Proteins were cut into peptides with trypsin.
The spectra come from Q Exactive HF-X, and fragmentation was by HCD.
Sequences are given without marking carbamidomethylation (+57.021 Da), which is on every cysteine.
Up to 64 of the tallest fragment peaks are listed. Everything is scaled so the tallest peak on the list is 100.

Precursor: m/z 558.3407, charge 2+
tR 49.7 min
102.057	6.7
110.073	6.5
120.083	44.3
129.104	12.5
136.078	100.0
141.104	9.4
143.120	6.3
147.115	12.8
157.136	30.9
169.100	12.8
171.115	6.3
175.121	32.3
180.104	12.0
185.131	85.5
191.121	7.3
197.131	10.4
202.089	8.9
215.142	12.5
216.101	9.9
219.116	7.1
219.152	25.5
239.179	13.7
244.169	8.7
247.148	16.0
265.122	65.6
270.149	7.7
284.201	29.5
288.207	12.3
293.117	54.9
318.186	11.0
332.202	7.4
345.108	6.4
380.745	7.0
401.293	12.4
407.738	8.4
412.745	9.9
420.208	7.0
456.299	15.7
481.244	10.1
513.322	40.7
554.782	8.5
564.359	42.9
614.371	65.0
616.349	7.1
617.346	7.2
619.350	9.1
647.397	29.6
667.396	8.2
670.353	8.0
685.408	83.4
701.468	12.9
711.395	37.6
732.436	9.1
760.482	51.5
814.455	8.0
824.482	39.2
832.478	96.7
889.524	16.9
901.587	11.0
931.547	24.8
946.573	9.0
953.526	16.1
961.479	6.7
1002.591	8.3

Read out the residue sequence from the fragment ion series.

Precursor: m/z 558.3407; charge: 2+; neutral mass: 1114.667 Da.

y series | from C-terminus | start H2O + H+ (19.018):
y1 175.121: +156.103 = R
y2 288.207: +113.086 = L/I
y4 456.299: +168.092 = a gap that could be A + P
y5 513.322: +57.023 = G
y6 614.371: +101.049 = T
y7 685.408: +71.037 = A
y8 832.478: +147.070 = F
y9 931.547: +99.069 = V
y10 1002.591: +71.044 = A
End of the y ladder to MH+: 113.08 = L/I

b fragments, read from the N-terminus, starting with one proton (1.007):
b2 185.131: +184.124 = a gap that could be A + L/I
b3 284.201: +99.070 = V

That gives LAVFATG[gap 168.092]LR; these steps do not settle the rest. L stands for leucine or isoleucine, which have the same mass.

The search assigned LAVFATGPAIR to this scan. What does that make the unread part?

- PA: calculated 168.090, observed 168.092
The peptide's calculated mass is 1114.650 Da.

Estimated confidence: almost certain
Explained peaks: imm. F (120.08), int PA-CO (141.10), int AV-CO (143.12), a2 (157.14), int PA (169.10), int AV (171.12), y1 (175.12), b2 (185.13), int FA-CO (191.12), int FA (219.12), int VF-CO (219.15), int VF (247.15), b3 (284.20), y2 (288.21), int AVF (318.19), y8-H2O++ (407.74), y4 (456.30), y5 (513.32), y6 (614.37), y7-H2O (667.40), y7 (685.41), y8 (832.48), y9 (931.55), y10 (1002.59)